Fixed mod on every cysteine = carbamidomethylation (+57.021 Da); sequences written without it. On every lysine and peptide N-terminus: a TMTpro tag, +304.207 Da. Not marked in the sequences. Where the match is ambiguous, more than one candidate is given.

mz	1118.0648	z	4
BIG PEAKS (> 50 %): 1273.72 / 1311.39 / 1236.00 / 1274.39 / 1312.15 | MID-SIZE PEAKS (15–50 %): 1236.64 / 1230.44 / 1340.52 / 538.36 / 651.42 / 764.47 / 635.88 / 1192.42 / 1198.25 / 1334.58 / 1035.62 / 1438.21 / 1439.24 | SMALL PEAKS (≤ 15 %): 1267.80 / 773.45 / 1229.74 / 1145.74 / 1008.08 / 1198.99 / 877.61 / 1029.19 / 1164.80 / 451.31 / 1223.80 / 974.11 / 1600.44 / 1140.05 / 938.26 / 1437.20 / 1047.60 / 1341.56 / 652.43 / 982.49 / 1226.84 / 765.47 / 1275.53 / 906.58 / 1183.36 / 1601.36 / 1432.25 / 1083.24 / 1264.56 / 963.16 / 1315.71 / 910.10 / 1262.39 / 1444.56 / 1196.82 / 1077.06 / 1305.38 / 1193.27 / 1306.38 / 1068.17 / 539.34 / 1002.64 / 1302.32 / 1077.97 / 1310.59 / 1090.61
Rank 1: KECEN[+0.9840]CDCLQGFQLTHSLGGGTGSGMGTLLISK
Probability: 95%
Alternative assignments: none found
Modifications: deamidation on N5
Share of listed intensity explained: 56%
Taxon: Homo sapiens
Fragment annotation:
y1 451.31
y2 538.36
y3 651.42
y4 764.47
y5 877.61
y7 1035.62
y9 1223.80
y23(2+) 1262.39
y28(2+) 1600.44
b5(2+) 635.88
b7(2+) 773.45
b9(2+) 910.10
b10(2+) 974.11
b11(2+) 1002.64
b13(2+) 1140.05
b16(2+) 1315.71
b17(3+) 906.58
b19(3+) 963.16
b20(3+) 982.49
b26(3+) 1145.74
b27(3+) 1164.80
b28(3+) 1198.25
b29(3+) 1236.00
b30(3+) 1273.72
b31(3+) 1311.39
b32(3+) 1340.52
y2 isotope 539.34
y3 isotope 652.43
y4 isotope 765.47

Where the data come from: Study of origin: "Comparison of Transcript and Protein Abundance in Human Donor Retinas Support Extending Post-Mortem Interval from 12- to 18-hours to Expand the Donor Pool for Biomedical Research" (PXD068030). The sample comes from Homo sapiens. Sample conditions: material: retina (macular punch inferior to fovea); mixed in multiplex: post-mortem interval 12 h and 18 h, 7 donors; fraction: high pH fraction 31% acetonitrile. Digestion protease: trypsin. The spectra come from Orbitrap Eclipse, and fragmentation was by CID. Fragment tolerance: 0.5 m/z.